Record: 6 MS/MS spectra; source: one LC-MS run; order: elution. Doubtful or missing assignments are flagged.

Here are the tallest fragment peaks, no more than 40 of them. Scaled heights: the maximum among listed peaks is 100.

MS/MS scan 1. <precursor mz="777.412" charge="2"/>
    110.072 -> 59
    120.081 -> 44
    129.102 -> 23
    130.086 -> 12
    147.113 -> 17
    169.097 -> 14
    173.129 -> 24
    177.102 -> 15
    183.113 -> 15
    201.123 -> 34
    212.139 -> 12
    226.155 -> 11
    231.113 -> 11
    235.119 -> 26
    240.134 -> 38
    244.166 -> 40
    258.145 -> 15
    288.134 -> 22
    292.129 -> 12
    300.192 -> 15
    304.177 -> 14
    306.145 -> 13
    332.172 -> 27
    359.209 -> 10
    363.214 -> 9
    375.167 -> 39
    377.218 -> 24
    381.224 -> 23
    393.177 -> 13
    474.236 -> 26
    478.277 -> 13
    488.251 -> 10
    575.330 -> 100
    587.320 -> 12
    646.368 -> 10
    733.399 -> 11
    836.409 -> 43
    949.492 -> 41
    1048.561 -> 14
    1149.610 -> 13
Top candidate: LSGFTVICSAPPHPK (secure, 99%)
Chemical formula: C71H112N18O19S | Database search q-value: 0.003 | Precursor neutral mass: 1552.809 Da
Fragment matches:
    110.072 -> 59 (imm H)
    120.081 -> 44 (imm F)
    129.102 -> 23 (y1-H2O+)
    130.086 -> 12 (y1-NH3+)
    147.113 -> 17 (y1+)
    169.097 -> 14 (internal AP)
    173.129 -> 24 (a2+)
    177.102 -> 15 (?)
    183.113 -> 15 (b2-H2O+)
    201.123 -> 34 (b2+)
    212.139 -> 12 (?)
    226.155 -> 11 (y2-H2O+)
    231.113 -> 11 (?)
    235.119 -> 26 (internal PH)
    240.134 -> 38 (b3-H2O+)
    244.166 -> 40 (y2+)
    258.145 -> 15 (b3+)
    288.134 -> 22 (internal GFT-H2O)
    292.129 -> 12 (internal SGF)
    300.192 -> 15 (?)
    304.177 -> 14 (?)
    306.145 -> 13 (internal GFT)
    332.172 -> 27 (internal PPH)
    359.209 -> 10 (?)
    363.214 -> 9 (y3-H2O+)
    375.167 -> 39 (?)
    377.218 -> 24 (?)
    381.224 -> 23 (y3+)
    393.177 -> 13 (internal SGFT)
    474.236 -> 26 (?)
    478.277 -> 13 (y4+)
    488.251 -> 10 (b5-H2O+)
    575.330 -> 100 (y5+)
    587.320 -> 12 (b6-H2O+)
    646.368 -> 10 (y6+)
    733.399 -> 11 (y7+)
    836.409 -> 43 (y8+)
    949.492 -> 41 (y9+)
    1048.561 -> 14 (y10+)
    1149.610 -> 13 (y11+)

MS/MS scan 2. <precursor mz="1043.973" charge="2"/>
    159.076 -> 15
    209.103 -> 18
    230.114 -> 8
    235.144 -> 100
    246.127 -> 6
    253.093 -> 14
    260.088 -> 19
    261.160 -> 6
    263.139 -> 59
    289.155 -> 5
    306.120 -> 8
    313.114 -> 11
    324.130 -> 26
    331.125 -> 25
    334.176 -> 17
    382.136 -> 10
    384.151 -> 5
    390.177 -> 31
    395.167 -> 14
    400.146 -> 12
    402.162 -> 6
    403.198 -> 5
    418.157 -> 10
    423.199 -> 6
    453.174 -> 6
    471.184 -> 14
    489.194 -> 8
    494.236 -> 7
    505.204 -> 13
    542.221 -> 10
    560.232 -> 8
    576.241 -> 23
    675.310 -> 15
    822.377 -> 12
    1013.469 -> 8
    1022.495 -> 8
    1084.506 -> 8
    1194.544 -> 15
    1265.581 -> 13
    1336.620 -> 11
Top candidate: YVASGDSAAAGDSLFVAN[+0.9840]HAY (secure, 99%)
Chemical formula: C92H131N23O33 | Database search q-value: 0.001 | Precursor neutral mass: 2085.931 Da
Fragment matches:
    159.076 -> 15 (internal AS)
    209.103 -> 18 (internal HA)
    230.114 -> 8 (internal SAA)
    235.144 -> 100 (a2+)
    246.127 -> 6 (?)
    253.093 -> 14 (internal N[+0.9840]H)
    260.088 -> 19 (internal SGD)
    261.160 -> 6 (internal LF)
    263.139 -> 59 (b2+)
    289.155 -> 5 (?)
    306.120 -> 8 (?)
    313.114 -> 11 (?)
    324.130 -> 26 (internal AN[+0.9840]H)
    331.125 -> 25 (internal ASGD)
    334.176 -> 17 (b3+)
    382.136 -> 10 (?)
    384.151 -> 5 (?)
    390.177 -> 31 (y3+)
    395.167 -> 14 (internal AN[+0.9840]HA)
    400.146 -> 12 (?)
    402.162 -> 6 (?)
    403.198 -> 5 (b4-H2O+)
    418.157 -> 10 (?)
    423.199 -> 6 (internal VAN[+0.9840]H)
    453.174 -> 6 (?)
    471.184 -> 14 (?)
    489.194 -> 8 (?)
    494.236 -> 7 (?)
    505.204 -> 13 (y4+)
    542.221 -> 10 (?)
    560.232 -> 8 (?)
    576.241 -> 23 (y5+)
    675.310 -> 15 (y6+)
    822.377 -> 12 (?)
    1013.469 -> 8 (?)
    1022.495 -> 8 (y9+)
    1084.506 -> 8 (?)
    1194.544 -> 15 (y11+)
    1265.581 -> 13 (?)
    1336.620 -> 11 (y13+)

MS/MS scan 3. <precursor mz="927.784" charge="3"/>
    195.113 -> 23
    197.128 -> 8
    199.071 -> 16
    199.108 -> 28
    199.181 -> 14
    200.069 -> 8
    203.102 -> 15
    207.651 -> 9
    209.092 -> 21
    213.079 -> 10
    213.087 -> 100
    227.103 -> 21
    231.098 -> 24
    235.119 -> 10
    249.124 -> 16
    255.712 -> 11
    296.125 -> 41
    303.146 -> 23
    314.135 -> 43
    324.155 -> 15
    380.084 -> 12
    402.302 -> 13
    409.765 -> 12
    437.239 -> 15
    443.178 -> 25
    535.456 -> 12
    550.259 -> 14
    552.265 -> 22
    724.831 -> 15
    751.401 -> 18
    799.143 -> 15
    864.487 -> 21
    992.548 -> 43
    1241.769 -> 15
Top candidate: RHC[+57.0215]ILAIQPDTEFTPPELDASSFH (uncertain, 60%)
Precursor neutral mass: 2780.330 Da
Fragment matches:
    195.113 -> 23 (?)
    197.128 -> 8 (?)
    199.071 -> 16 (?)
    199.108 -> 28 (?)
    199.181 -> 14 (?)
    200.069 -> 8 (?)
    203.102 -> 15 (?)
    207.651 -> 9 (?)
    209.092 -> 21 (?)
    213.079 -> 10 (?)
    213.087 -> 100 (?)
    227.103 -> 21 (?)
    231.098 -> 24 (?)
    235.119 -> 10 (?)
    249.124 -> 16 (?)
    255.712 -> 11 (?)
    296.125 -> 41 (?)
    303.146 -> 23 (y2+)
    314.135 -> 43 (?)
    324.155 -> 15 (?)
    380.084 -> 12 (?)
    402.302 -> 13 (?)
    409.765 -> 12 (?)
    437.239 -> 15 (?)
    443.178 -> 25 (?)
    535.456 -> 12 (?)
    550.259 -> 14 (y10++)
    552.265 -> 22 (?)
    724.831 -> 15 (?)
    751.401 -> 18 (b6+)
    799.143 -> 15 (?)
    864.487 -> 21 (b7+)
    992.548 -> 43 (b8+)
    1241.769 -> 15 (?)

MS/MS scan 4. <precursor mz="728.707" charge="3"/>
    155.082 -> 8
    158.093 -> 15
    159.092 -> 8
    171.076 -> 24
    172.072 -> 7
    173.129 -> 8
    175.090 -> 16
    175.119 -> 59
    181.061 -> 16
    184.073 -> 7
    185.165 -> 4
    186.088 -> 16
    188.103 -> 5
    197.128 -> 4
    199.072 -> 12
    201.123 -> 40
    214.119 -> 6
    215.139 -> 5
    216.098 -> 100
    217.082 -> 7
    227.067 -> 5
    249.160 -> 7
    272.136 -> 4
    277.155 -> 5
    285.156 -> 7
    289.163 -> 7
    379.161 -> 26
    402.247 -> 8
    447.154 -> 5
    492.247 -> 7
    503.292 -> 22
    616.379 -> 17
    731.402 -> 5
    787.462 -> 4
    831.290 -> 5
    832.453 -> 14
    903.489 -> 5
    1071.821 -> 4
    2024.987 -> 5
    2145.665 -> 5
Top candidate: TNYKVNAM[+15.9949]ENIATDISLNR via the M+1 peak (outside chance, 35%)
Precursor neutral mass: 2183.099 Da (M+1 peak)
Fragment matches:
    155.082 -> 8 (?)
    158.093 -> 15 (y1-NH3+)
    159.092 -> 8 (?)
    171.076 -> 24 (?)
    172.072 -> 7 (?)
    173.129 -> 8 (internal IS-CO)
    175.090 -> 16 (?)
    175.119 -> 59 (y1+)
    181.061 -> 16 (?)
    184.073 -> 7 (?)
    185.165 -> 4 (?)
    186.088 -> 16 (internal NA)
    188.103 -> 5 (a2+)
    197.128 -> 4 (?)
    199.072 -> 12 (b2-NH3+)
    201.123 -> 40 (internal IS)
    214.119 -> 6 (internal VN)
    215.139 -> 5 (?)
    216.098 -> 100 (b2+)
    217.082 -> 7 (internal TD)
    227.067 -> 5 (?)
    249.160 -> 7 (?)
    272.136 -> 4 (y2-NH3+)
    277.155 -> 5 (?)
    285.156 -> 7 (internal VNA)
    289.163 -> 7 (y2+)
    379.161 -> 26 (b3+)
    402.247 -> 8 (y3+)
    447.154 -> 5 (?)
    492.247 -> 7 (?)
    503.292 -> 22 (?)
    616.379 -> 17 (?)
    731.402 -> 5 (?)
    787.462 -> 4 (?)
    831.290 -> 5 (?)
    832.453 -> 14 (?)
    903.489 -> 5 (?)
    1071.821 -> 4 (?)
    2024.987 -> 5 (?)
    2145.665 -> 5 (?)

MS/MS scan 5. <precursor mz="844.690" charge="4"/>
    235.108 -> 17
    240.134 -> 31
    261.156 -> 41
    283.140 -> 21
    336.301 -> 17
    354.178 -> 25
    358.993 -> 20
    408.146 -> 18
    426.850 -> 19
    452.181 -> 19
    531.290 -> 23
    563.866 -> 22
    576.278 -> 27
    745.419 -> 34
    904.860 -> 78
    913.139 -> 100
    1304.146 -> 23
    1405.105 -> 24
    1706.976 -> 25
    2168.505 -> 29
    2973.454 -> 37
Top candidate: TYFGKLGIANAQMDFQVEVTTEKITLWNR via the M+2 peak (outside chance, 25%)
Precursor neutral mass: 3374.731 Da (M+2 peak)
Fragment matches:
    235.108 -> 17 (?)
    240.134 -> 31 (?)
    261.156 -> 41 (?)
    283.140 -> 21 (?)
    336.301 -> 17 (?)
    354.178 -> 25 (?)
    358.993 -> 20 (?)
    408.146 -> 18 (?)
    426.850 -> 19 (?)
    452.181 -> 19 (?)
    531.290 -> 23 (?)
    563.866 -> 22 (?)
    576.278 -> 27 (?)
    745.419 -> 34 (y12++)
    904.860 -> 78 (?)
    913.139 -> 100 (?)
    1304.146 -> 23 (y22++)
    1405.105 -> 24 (?)
    1706.976 -> 25 (?)
    2168.505 -> 29 (?)
    2973.454 -> 37 (?)

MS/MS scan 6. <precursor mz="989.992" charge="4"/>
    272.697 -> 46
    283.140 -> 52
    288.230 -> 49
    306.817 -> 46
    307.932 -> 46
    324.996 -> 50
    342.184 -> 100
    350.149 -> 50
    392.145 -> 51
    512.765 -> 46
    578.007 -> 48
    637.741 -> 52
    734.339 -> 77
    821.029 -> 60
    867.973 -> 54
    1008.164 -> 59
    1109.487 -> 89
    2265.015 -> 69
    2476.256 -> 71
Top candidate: NAPMLLALLGVWYINFFQAETHAMLPYDQYMHR via the M+3 peak (uncertain, 55%)
Precursor neutral mass: 3955.939 Da (M+3 peak)
Fragment matches:
    272.697 -> 46 (?)
    283.140 -> 52 (b3+)
    288.230 -> 49 (?)
    306.817 -> 46 (?)
    307.932 -> 46 (?)
    324.996 -> 50 (?)
    342.184 -> 100 (?)
    350.149 -> 50 (?)
    392.145 -> 51 (?)
    512.765 -> 46 (?)
    578.007 -> 48 (?)
    637.741 -> 52 (?)
    734.339 -> 77 (y5+)
    821.029 -> 60 (?)
    867.973 -> 54 (?)
    1008.164 -> 59 (?)
    1109.487 -> 89 (y8+)
    2265.015 -> 69 (?)
    2476.256 -> 71 (?)

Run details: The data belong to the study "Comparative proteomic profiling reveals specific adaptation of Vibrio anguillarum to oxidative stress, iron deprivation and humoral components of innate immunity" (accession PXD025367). Cultures in LB with 2% salt (LBs20) at 25°C harvested at several OD600 values or grown in M9va with salmon serum; pellet and secretome separated, bead homogenization, TCA precipitation, trypsin digestion, nanoLC-MS/MS on Ultimate 3000 with Q Exactive. Sample details: organism: Vibrio anguillarum. The digesting enzyme was trypsin. MS/MS on Q Exactive, fragmentation by HCD.